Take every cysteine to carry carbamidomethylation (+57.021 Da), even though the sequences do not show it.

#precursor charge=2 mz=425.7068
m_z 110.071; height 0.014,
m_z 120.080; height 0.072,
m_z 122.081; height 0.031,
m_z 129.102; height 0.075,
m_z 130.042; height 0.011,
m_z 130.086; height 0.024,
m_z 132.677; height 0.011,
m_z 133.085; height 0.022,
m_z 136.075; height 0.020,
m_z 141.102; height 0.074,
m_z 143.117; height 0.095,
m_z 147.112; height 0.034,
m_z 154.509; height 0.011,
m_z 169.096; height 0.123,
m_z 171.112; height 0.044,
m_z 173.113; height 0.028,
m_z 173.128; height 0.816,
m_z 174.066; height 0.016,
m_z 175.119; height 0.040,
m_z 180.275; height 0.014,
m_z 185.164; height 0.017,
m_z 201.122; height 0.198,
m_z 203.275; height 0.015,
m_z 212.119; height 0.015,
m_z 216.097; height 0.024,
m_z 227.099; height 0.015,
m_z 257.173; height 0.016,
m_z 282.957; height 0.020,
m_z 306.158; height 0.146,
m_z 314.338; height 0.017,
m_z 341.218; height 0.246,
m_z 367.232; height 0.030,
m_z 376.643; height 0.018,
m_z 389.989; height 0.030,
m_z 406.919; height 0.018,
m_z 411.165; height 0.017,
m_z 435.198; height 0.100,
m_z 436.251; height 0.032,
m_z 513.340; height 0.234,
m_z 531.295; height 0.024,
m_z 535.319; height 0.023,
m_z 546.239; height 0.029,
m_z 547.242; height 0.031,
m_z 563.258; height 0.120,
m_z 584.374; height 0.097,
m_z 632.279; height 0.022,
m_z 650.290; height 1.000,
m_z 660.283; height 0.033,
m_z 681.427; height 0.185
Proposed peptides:
1) SLSQEMR: 99%
PTMs: none | Molecular formula: C33H59N11O13S | Calculated mass: 849.4015 Da | Precursor mass error: -2.8 ppm | Bonds covered: 5 of 6 | Measured neutral mass: 849.399 Da | Order not shown by the fragments: S1-L2
Ion assignments: 173.128 (a2) | 175.119 (y1) | 201.122 (b2) | 216.097 (internal SQ) | 306.158 (y2) | 435.198 (y3) | 563.258 (y4) | 632.279 (y5-H2O) | 650.290 (y5)

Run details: Species sampled: Homo sapiens. Digestion: trypsin. Tandem mass spectra were obtained by HCD.